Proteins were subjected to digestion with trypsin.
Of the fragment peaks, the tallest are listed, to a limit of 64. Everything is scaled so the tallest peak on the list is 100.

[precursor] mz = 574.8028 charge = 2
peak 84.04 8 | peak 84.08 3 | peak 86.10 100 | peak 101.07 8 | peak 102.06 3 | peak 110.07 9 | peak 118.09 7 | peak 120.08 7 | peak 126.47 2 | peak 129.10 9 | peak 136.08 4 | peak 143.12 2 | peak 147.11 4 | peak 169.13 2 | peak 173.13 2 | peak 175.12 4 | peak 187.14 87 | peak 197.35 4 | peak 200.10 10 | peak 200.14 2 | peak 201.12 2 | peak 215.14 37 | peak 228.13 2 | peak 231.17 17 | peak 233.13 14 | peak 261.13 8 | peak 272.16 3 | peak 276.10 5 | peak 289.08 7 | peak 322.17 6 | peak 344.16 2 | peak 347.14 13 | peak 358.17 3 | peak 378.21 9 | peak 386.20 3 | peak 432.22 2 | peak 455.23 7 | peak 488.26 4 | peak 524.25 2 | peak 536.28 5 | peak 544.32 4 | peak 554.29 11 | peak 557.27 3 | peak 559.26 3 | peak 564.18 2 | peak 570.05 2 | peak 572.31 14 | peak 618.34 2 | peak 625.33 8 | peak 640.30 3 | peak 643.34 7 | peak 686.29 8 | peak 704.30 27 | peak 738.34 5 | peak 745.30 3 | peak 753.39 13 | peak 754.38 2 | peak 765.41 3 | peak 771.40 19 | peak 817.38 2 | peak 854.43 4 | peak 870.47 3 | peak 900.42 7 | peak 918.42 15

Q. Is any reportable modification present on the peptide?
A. Yes. What should be reported: oxidation on M10.

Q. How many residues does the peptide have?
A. A total of 12 residues.

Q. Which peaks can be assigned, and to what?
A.
- 118.09: y1 +V
- 231.17: y2 +I
- 378.21: y3 +M[+15.9949]
- 215.14: b2 +TL
- 272.16: b3 +G
- 572.31: b7
- 643.34: b8 +A
- 771.40: b9 +Q
- 488.26: y4-H2O
- 870.47: y10-CH4SO
- 455.23: b6-H2O
- 554.29: b7-H2O
- 625.33: b8-H2O
- 753.39: b9-H2O
- 900.42: b10-H2O
- 187.14: a2
- 200.10: internal AQ
- 228.13: internal LGG
- 233.13: internal M[+15.9949]I-CO
- 261.13: internal M[+15.9949]I
- 276.10: internal QM[+15.9949]
- 347.14: internal AQM[+15.9949]
- 84.04: imm(Q-NH3)
- 86.10: imm(L/I)
- 101.07: imm(Q)

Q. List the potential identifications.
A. TLGGSGVAQM[+15.9949]IV (confident, 99%)

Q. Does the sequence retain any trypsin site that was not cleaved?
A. The peptide contains none.